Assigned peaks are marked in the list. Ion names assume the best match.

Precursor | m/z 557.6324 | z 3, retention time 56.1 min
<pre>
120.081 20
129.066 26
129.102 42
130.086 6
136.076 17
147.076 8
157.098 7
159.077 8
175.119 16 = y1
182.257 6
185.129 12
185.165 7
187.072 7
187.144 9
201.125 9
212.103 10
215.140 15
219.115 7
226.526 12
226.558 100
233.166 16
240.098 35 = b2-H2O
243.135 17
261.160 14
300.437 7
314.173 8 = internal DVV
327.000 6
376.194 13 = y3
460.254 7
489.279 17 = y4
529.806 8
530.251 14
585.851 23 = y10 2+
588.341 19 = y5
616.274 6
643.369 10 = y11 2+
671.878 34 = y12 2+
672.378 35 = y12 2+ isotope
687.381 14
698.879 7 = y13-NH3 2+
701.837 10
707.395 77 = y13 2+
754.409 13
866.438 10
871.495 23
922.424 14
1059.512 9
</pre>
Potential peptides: {"EQAGDIVRDVVISNR": "99%"}
Mods: none
Formula: C69H119N23O25
Calculated monoisotopic mass: 1669.8747 Da
Bonds covered: 8 of 14

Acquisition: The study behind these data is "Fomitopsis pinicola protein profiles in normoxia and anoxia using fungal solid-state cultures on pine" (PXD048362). Biological source: Fomitopsis pinicola. Enzymatic digestion was performed using trypsin. Acquisition was done on Orbitrap Exploris 480.